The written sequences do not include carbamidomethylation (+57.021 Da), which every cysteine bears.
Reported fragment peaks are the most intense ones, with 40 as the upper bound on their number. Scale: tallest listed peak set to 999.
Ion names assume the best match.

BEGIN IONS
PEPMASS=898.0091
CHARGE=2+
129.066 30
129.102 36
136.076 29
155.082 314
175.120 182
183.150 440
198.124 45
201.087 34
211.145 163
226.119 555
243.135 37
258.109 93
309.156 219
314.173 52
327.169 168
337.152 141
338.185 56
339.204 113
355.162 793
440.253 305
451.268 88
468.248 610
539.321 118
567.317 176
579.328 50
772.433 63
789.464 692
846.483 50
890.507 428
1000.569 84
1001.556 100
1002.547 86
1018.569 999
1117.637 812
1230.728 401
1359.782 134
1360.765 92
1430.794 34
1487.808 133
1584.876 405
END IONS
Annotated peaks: {"y8": 1018.569, "y9": 1117.637, "PGAE internal": 355.162, "y6": 789.464, "PGAEL internal": 468.248, "PGA internal": 226.119, "a2": 183.150, "y7": 890.507, "y14": 1584.876, "y10": 1230.728, "PG internal": 155.082, "QTPL internal": 440.253, "QTP-H2O internal": 309.156, "y1": 175.120, "PGAELV internal": 567.317, "QTP internal": 327.169, "b2": 211.145, "y11": 1359.782, "y13": 1487.808, "PLQ internal": 339.204, "y8-NH3": 1001.556, "GAE internal": 258.109, "y3": 451.268, "y8-H2O": 1000.569, "y6-NH3": 772.433, "y2": 338.185, "AEL internal": 314.173, "y4": 579.328, "EL internal": 243.135, "AE internal": 201.087, "y12": 1430.794, "GA internal": 129.066, "imm. Y": 136.076}
Candidate: PLPGAELVQTPLQLYR
Reliability: 0.99
Mods: none | Calculated monoisotopic mass: 1794.0040 Da | Precursor mass error: -0.2 ppm | Intensity explained: 94% | Measured neutral mass: 1794.004 Da | Cleavage: one end was not made by the enzyme | Order not shown by the fragments: P1-L2, P11-L12

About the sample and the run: Sample from Mus musculus. Sample details: material: heart mitochondria; extract: digitonin, BN-PAGE gel slices. enzyme=trypsin. Acquired on Q Exactive. Fragment peaks have been charge-reduced to 1+ wherever their charge could be determined.